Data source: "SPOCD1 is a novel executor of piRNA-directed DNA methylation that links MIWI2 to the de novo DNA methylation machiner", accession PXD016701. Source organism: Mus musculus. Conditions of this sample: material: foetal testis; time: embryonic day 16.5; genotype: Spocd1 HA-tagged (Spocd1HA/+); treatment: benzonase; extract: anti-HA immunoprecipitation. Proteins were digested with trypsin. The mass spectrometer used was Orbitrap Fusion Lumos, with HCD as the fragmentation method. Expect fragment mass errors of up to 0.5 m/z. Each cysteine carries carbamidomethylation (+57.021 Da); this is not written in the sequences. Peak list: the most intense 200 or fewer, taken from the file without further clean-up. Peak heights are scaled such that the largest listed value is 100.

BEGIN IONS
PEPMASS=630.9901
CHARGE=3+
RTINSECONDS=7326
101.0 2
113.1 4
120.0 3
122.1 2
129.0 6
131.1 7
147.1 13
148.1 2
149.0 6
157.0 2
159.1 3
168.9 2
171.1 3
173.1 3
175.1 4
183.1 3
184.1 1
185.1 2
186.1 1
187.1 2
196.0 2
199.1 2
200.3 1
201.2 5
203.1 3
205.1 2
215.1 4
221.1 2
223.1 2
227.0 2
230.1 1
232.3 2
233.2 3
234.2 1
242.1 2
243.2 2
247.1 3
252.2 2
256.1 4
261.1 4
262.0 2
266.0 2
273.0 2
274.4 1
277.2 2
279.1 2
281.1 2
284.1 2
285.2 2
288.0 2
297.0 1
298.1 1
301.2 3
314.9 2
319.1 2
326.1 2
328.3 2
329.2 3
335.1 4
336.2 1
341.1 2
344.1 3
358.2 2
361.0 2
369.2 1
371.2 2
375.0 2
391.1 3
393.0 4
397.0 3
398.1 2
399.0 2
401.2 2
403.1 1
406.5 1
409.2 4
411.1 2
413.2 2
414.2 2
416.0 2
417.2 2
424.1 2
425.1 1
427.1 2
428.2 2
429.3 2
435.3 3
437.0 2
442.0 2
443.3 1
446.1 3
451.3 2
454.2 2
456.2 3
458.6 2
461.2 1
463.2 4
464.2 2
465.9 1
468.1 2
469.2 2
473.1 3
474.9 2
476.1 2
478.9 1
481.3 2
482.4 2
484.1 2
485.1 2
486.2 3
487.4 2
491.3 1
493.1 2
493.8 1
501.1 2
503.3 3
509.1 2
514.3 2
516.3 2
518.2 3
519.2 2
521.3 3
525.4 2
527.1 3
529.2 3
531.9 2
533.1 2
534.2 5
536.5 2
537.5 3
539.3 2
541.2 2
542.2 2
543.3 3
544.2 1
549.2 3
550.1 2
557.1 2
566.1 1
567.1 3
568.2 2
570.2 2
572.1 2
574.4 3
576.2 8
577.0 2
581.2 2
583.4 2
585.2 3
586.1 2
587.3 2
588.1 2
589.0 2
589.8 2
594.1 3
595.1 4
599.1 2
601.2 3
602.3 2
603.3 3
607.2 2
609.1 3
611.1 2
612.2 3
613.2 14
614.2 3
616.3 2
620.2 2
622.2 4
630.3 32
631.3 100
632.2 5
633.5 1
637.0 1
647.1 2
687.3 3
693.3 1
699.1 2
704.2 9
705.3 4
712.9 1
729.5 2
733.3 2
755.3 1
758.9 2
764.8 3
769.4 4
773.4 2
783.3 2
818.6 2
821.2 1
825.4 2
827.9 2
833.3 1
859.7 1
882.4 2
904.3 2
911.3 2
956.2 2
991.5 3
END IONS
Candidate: MTLPWGTLSSLQLQCR - high
Theoretical neutral mass: 1889.9492 Da; Error: -0.4 ppm; Bond coverage: 6 of 15; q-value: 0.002; Taxon: Mus musculus; Residues whose order the peaks leave open: M1-L8, S9-L11
Matched peaks: y1 (175.1), y2 (335.1), y3 (463.2), y4 (576.2), y5 (704.2), y8 (991.5), b7-H2O (769.4), a2 (205.1), immonium W (159.1), y4 13C (577.0), y5 13C (705.3)